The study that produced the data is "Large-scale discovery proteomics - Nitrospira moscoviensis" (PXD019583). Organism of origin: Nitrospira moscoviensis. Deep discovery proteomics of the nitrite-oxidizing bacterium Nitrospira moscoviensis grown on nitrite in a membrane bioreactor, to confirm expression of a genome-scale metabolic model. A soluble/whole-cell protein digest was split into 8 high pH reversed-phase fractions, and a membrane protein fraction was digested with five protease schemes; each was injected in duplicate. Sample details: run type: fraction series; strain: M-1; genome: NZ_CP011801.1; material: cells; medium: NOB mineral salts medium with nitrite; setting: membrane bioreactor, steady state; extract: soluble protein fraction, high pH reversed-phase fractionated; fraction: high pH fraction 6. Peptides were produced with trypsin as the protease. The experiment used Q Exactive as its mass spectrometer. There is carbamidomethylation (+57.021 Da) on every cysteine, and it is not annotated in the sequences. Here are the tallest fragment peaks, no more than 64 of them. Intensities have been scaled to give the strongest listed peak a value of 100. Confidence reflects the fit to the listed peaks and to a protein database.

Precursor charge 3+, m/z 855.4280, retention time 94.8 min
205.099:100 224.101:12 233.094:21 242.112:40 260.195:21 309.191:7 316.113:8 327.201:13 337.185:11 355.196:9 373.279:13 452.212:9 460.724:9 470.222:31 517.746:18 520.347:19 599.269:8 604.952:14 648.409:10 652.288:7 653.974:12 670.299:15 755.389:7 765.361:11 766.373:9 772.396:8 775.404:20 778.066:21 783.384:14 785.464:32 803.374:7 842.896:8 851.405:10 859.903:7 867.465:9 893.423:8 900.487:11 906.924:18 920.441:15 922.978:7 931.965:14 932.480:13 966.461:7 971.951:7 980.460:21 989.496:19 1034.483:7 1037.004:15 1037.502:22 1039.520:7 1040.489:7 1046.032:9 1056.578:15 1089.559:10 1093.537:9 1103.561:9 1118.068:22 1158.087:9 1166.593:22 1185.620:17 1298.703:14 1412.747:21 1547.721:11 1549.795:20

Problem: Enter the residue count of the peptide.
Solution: Its length is 22 residues.

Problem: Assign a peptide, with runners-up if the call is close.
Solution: TMPGSLDEALHNLEK[+27.9949]DHQFLLK (0.90)

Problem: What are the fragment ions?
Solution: 260.20 y2; 373.28 y3; 520.35 y4; 648.41 y5; 785.46 y6; 900.49 y7; 1056.58 y8; 1185.62 y9; 1298.70 y10; 1412.75 y11; 1549.80 y12; 775.40 y12++; 867.47 y14++; 989.50 y16++; 1046.03 y17++; 1089.56 y18++; 1118.07 y19++; 1166.59 y20++; 778.07 y20+++; 233.09 b2; 922.98 y15-H2O++; 1158.09 y20-NH3++; 205.10 a2; 224.10 internal PGS-H2O; 242.11 internal PGS; 316.11 internal DEA; 355.20 internal PGSL; 470.22 internal PGSLD